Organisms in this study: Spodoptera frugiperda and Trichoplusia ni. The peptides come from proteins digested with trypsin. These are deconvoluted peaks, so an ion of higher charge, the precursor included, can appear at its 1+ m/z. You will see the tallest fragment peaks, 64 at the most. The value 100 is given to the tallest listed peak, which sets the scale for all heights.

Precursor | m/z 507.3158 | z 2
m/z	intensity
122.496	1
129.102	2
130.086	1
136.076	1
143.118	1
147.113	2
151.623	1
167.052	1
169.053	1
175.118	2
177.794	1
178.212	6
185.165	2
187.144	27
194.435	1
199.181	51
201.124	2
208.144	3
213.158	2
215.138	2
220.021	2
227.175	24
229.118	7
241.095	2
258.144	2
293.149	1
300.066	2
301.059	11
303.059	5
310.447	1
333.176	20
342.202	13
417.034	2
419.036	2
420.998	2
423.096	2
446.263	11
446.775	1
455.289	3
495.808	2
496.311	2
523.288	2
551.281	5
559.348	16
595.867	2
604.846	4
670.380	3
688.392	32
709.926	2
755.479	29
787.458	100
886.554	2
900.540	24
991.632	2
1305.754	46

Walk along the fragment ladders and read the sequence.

Precursor (2+) at m/z 507.3158: neutral mass 1012.617 Da.

y series | from C-terminus | start H2O + H+ (19.018):
y1 147.113: +128.095 = K
y ion 333.176: +186.063 = tentatively W, or A + D, or E + G, order unknown
y ion 446.263: +113.087 = L/I
y ion 559.348: +113.085 = L/I
y ion 688.392: +129.044 = E
y ion 787.458: +99.066 = V
y ion 900.540: +113.082 = L/I
Subtracting the last y ion from MH+: 113.08 = L/I

b ladder as read from the N-terminus, with a proton (1.007) as the base:
b2 227.175: +226.168 = maybe L/I + L/I
b4 455.289: +228.114 = tentatively D + L/I, or E + V, order unknown

These singly charged ions give only part of the sequence: LLVELL<gap 186.063>K. Leu and Ile weigh the same, so both are written L.

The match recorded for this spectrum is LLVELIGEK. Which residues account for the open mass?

- GE: calculated 186.064, observed 186.063
Calculated mass 1012.617 Da; observed 1012.617 Da.

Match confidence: 0.99
Interpreted peaks: 129.102 (y1-H2O), 130.086 (y1-NH3), 147.113 (y1), 185.165 (LV-CO internal), 199.181 (a2), 201.124 (VE-CO internal), 213.158 (LV internal), 227.175 (b2), 229.118 (VE internal), 258.144 (y2-H2O), 333.176 (y3), 342.202 (LVE internal), 446.263 (y4), 455.289 (b4), 559.348 (y5), 670.380 (y6-H2O), 688.392 (y6), 787.458 (y7), 900.540 (y8)